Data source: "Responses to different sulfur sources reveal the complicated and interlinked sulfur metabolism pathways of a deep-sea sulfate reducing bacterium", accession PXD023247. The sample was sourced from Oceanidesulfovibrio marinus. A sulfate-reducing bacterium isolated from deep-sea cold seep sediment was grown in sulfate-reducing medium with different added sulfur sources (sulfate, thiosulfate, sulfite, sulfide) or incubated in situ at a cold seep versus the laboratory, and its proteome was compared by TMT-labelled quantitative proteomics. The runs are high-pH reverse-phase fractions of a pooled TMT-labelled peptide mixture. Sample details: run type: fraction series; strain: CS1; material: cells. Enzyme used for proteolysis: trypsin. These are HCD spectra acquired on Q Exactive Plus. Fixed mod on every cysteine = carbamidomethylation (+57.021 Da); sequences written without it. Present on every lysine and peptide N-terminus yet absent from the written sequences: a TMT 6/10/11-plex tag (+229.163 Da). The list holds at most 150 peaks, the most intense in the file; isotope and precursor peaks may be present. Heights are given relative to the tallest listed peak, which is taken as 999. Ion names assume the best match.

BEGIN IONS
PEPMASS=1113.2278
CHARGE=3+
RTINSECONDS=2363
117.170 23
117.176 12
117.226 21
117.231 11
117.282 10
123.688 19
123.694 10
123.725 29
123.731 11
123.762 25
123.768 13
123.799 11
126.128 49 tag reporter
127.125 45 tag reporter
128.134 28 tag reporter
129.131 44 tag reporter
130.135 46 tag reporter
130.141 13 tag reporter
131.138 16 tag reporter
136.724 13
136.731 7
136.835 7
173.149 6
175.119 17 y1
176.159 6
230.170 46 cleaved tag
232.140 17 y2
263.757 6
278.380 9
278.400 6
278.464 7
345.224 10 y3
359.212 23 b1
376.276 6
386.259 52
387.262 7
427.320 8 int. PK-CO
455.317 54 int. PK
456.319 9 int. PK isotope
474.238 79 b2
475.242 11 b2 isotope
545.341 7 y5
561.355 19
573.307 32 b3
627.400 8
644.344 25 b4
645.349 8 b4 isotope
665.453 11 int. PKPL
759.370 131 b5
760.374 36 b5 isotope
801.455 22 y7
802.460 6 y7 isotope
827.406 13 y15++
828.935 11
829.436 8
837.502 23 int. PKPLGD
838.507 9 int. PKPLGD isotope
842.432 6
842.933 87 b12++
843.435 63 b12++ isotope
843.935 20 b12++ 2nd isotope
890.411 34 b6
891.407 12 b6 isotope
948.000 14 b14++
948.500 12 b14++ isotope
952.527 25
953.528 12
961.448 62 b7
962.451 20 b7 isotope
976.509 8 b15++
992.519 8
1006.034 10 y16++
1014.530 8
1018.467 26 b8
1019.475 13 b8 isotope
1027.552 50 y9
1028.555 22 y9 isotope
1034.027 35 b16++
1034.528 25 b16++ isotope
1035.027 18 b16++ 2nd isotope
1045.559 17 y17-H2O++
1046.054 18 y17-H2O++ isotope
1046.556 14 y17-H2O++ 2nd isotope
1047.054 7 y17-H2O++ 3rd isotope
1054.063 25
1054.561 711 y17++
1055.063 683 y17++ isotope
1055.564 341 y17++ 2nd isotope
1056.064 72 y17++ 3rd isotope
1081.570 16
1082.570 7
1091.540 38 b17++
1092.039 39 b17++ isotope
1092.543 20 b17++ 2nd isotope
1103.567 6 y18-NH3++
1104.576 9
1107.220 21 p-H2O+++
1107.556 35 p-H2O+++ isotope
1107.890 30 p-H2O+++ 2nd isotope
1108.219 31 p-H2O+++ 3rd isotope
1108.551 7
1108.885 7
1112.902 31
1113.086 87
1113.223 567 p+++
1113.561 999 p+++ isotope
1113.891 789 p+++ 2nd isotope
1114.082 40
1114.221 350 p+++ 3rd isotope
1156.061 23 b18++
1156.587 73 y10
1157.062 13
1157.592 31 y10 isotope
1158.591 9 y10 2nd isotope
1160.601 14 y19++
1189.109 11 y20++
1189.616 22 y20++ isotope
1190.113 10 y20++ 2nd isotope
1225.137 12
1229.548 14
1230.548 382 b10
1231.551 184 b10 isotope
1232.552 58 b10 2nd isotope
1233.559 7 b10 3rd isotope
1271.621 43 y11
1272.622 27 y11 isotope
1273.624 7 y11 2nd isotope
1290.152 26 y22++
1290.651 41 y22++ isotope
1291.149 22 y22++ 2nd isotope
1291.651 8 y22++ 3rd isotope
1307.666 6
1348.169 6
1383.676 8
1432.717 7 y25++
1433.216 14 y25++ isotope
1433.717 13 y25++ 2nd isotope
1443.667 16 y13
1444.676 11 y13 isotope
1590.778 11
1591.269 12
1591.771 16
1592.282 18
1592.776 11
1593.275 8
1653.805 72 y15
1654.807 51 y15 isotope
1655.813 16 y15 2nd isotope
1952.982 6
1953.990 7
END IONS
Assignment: EDVADMAGPDPKPLGDDEPEQQSLLGR, 0.99
Modified residues: only the fixed ones; Bond coverage: 21 of 26; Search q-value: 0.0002; Protein match: Exodeoxyribonuclease 7 small subunit (xseB, A0A6P1ZF82); Protein positions: 66-92; Species: Oceanidesulfovibrio marinus; Order taken from the database: P9-D10, P13-L14, P19-E20, S23-L24